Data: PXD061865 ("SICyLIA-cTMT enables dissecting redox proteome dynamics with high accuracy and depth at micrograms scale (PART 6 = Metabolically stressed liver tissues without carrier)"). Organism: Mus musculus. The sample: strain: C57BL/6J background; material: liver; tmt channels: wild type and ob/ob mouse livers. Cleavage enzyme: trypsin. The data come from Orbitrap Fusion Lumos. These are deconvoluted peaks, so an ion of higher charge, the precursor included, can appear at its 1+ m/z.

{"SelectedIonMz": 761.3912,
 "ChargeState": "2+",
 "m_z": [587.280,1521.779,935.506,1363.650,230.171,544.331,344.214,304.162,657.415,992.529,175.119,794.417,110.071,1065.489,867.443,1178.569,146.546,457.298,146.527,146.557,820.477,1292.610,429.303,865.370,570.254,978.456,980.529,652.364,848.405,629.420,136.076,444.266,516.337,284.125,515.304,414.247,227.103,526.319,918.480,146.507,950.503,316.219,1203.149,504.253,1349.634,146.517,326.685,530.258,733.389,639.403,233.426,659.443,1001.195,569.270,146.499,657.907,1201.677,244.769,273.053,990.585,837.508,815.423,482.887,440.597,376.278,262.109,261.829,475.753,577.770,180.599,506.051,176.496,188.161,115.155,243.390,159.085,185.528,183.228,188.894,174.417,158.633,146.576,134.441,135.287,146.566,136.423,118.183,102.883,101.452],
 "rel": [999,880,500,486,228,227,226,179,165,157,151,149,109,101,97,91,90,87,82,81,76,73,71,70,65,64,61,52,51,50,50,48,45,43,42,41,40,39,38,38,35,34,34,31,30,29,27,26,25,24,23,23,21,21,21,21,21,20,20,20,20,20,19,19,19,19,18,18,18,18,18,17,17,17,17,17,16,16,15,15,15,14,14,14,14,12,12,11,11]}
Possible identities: {"[TMT6plex]-NLSIYDGPEQ[Deamidated]R": "99%"}
Chemical formula: C63[13C]4H105N16[15N]O23
Calculated monoisotopic mass: 1520.7674 Da
Bond coverage: 9 of 10
Neutral mass: 1520.768 Da
Residues whose order the peaks leave open: P8-E9
Peaks accounted for:
  175.119 y1
  304.162 y2
  530.258 y4
  587.280 y5
  865.370 y7
  978.456 y8
  1065.489 y9
  1178.569 y10
  344.214 b1
  457.298 b2
  544.331 b3
  657.415 b4
  820.477 b5
  935.506 b6
  992.529 b7
  569.270 y5-H2O
  570.254 y5-NH3
  526.319 b3-H2O
  639.403 b4-H2O
  918.480 b6-NH3
  316.219 a1
  429.303 a2
  516.337 a3
  629.420 a4
  1521.779 p
  227.103 internal PE
  284.125 internal GPE
  136.076 Y immonium
  230.171 whole tag